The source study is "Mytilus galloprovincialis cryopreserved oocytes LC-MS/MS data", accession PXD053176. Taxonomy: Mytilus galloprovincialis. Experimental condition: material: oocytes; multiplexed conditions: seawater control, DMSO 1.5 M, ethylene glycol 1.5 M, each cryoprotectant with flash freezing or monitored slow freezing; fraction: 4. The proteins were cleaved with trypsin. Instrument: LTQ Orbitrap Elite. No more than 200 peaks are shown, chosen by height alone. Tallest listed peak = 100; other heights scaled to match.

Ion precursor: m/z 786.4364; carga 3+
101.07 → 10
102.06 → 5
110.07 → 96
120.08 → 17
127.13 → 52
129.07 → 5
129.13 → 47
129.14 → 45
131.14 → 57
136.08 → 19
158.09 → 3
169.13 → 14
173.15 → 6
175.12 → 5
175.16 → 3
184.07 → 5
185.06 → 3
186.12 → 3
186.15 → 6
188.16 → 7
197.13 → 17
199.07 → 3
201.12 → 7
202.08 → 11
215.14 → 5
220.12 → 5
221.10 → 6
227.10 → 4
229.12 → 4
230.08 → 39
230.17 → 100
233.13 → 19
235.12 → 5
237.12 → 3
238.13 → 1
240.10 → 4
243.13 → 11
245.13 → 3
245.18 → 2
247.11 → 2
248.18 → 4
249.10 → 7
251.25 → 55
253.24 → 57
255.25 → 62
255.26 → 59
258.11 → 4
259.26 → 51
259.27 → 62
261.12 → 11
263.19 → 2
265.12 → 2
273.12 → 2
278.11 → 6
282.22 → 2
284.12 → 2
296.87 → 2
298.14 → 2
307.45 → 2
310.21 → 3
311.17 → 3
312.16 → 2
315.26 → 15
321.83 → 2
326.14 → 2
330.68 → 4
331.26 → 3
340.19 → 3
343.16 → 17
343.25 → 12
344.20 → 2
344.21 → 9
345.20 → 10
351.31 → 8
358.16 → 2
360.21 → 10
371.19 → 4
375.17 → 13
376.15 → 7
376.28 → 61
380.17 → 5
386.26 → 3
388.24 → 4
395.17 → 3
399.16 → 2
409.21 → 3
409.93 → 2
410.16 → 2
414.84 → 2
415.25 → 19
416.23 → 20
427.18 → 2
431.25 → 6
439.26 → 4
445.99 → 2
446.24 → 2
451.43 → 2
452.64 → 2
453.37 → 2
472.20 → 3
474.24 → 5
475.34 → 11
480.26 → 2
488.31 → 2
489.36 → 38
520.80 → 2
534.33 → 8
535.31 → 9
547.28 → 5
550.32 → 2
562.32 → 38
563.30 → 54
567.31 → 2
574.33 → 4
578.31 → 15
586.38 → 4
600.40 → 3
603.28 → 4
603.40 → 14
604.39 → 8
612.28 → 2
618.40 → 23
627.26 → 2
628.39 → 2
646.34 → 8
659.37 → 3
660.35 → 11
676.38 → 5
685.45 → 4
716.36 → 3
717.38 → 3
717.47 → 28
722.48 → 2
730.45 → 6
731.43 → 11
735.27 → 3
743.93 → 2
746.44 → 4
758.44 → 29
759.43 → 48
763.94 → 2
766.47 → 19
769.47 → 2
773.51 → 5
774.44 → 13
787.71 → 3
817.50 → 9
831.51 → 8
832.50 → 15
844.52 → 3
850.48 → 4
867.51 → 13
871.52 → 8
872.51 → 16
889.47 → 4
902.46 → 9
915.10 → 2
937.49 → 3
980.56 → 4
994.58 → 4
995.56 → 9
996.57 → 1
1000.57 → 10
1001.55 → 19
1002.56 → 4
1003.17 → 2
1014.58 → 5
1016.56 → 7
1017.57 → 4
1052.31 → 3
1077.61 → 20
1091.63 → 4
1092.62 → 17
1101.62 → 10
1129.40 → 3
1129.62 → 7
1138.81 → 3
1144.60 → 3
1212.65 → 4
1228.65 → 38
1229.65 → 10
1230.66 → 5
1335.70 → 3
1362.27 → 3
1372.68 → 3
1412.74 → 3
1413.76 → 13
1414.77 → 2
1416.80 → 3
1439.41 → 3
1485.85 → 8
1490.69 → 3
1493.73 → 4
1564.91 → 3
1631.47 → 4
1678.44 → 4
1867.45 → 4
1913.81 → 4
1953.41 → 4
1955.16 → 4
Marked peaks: 376.28 y1 +K(tmt) | 489.36 y2 +I | 245.18 y2^2 | 618.40 y3 +E | 717.47 y4 +V | 831.51 y5 +N | 994.58 y6 +Y | 1091.63 y7 +P | 345.20 b1 +(tmt)-N(deam) | 416.23 b2 +A | 563.30 b3 +F | 660.35 b4 +P | 759.43 b5 +V | 872.51 b6 +I | 1001.55 b7 +E | 1129.62 b8 +Q | 600.40 y3-H2O | 388.24 a2 | 535.31 a3 | 731.43 a5 | 844.52 a6 | 1101.62 a8 | 310.21 int(PVI) | 343.16 int(NVE) | 344.20 int(FPV) | 371.19 int(IEQ) | 375.17 int(PYN) | 395.17 int(EQH) | 439.26 int(PVIE) | 474.24 int(PYNV) | 567.31 int(PVIEQ) | 603.28 int(PYNVE) | 716.36 int(PYNVEI) | 101.07 imm(Q) | 102.06 imm(E) | 110.07 imm(H) | 120.08 imm(F) | 136.08 imm(Y) | 230.17 cleaved tag | 127.13 reporter | 129.13 reporter | 129.14 reporter | 131.14 reporter | 1002.56 b7 isotope
Candidates, best first:
- (tmt)-N(deam)AFPVIEQHPYNVEIK(tmt) (50%)
- (tmt)-NAFPVIEQHPYN(deam)VEIK(tmt) (45%)
The site of the modification is ambiguous.
Protein match: Vitellogenin (MGAL_10B083961, A0A8B6F3S5)
Location: 1261-1276
Organism: Mytilus galloprovincialis